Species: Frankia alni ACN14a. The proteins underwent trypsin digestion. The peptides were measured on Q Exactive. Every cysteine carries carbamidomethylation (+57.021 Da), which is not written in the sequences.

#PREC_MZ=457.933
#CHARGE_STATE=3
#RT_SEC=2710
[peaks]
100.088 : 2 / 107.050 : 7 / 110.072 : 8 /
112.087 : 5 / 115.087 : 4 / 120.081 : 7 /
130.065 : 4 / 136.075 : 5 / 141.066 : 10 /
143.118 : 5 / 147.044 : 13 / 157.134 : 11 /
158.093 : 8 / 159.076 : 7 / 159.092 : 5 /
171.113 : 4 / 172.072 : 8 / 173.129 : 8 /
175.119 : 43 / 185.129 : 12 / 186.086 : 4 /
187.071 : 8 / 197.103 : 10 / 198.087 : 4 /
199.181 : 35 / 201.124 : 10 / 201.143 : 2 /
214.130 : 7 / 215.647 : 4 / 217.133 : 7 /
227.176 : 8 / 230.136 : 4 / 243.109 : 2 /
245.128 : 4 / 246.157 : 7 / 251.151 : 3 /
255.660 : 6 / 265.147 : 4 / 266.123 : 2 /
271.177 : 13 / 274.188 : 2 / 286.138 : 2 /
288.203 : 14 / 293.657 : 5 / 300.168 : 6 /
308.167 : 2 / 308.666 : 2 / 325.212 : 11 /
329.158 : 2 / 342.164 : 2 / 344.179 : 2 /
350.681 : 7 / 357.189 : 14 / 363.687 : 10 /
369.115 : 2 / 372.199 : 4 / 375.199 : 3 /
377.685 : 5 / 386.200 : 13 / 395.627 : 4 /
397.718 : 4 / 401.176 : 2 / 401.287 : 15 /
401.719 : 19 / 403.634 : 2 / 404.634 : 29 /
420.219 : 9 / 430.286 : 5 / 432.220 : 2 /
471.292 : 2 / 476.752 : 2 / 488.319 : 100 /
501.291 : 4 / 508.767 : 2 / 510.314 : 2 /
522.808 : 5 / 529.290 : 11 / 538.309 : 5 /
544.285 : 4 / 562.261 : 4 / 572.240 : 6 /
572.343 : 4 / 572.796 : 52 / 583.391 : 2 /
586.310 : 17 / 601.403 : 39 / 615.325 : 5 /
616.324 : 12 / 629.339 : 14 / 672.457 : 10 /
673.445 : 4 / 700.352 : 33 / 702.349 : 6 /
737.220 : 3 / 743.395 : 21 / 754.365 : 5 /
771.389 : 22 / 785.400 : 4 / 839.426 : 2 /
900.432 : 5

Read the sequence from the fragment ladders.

From precursor m/z 457.933 and charge 3+, the neutral mass comes to 1370.777 Da.

Take water plus a proton (19.018) as the start and read the y series from the C-terminus:
y1 175.119: +156.101 = R
y2 288.203: +113.084 = L/I
y3 401.287: +113.084 = L/I
y4 488.319: +87.032 = S
y5 601.403: +113.084 = L/I
Delta mass, final y ion to intact peptide (MH+): 770.38 = a gap (residues unknown)

b ladder from the N-terminus, baseline proton = 1.007:
b2 214.130: +213.123 = maybe G + R, or N + V; order not shown
b(n) 529.290: +315.160 = a gap (residues unknown)
b(n) 586.310: +57.020 = G
b(n) 700.352: +114.042 = N
b(n) 771.389: +71.037 = A

Putting the steps together: [213.123][315.160]GNALSLLR. This is not a full sequence. L stands for leucine or isoleucine, which have the same mass.

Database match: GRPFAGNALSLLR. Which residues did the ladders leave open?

213.123 = GR (calculated 213.123)
315.160 = PFA (calculated 315.158)
Whole peptide: calculated 1370.778 Da, measured 1370.777.

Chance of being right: 0.99
Ion assignments: 112.09 is imm. R-NH3, 120.08 is imm. F, 157.13 is int. AL-CO, 158.09 is y1-NH3, 172.07 is int. GN, 173.13 is int. LS-CO, 175.12 is y1, 185.13 is int. AL, 186.09 is int. NA, 197.10 is b2-NH3, 199.18 is int. LL-CO, 201.12 is int. LS, 214.13 is b2, 217.13 is int. PF-CO, 227.18 is int. LL, 243.11 is int. AGN, 245.13 is int. PF, 265.15 is b5²⁺, 271.18 is y2-NH3, 288.20 is y2, 293.66 is b6²⁺, 342.16 is b7-NH3²⁺, 350.68 is b7²⁺, 377.69 is b8-NH3²⁺, 386.20 is b8²⁺, 401.29 is y3, 471.29 is y4-NH3, 488.32 is y4, 501.29 is a5, 529.29 is b5, 583.39 is y5-H2O, 586.31 is b6, 601.40 is y5, 700.35 is b7, 743.40 is a8, 754.37 is b8-NH3, 771.39 is b8